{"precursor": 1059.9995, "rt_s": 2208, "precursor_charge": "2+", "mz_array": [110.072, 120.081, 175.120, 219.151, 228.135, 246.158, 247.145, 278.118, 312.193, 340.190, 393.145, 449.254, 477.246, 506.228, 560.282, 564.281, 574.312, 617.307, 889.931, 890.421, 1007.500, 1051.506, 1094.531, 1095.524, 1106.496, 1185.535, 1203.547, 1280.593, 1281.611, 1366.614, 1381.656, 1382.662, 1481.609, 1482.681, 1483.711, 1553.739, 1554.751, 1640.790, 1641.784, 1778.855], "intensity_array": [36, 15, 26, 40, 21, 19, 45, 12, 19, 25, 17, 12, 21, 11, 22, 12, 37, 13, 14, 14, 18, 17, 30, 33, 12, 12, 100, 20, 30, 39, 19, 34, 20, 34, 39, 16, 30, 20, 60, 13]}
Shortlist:
  RNAHSATTWSGQYVGGAEAR	0.90
PTMs: none
Chemical formula: C89H135N31O30
Calculated monoisotopic mass: 2117.9991 Da
Explained intensity: 27%
Specificity: one end was not made by the enzyme
Labelled peaks: imm. H 110.072, y1 175.120, y2 246.158, y6 560.282, y10 1007.500, p-NH3++ 1051.506, y11 1094.531, y12 1280.593, y13 1381.656, y15 1553.739, y15 13C 1554.751, y16 1640.790

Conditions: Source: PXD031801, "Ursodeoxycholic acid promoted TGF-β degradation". Sample from Mus musculus. Sample details: strain: HEK293T; material: immunoprecipitate from cells. The protease here was trypsin. How were the spectra acquired? On Orbitrap Fusion Lumos, using HCD.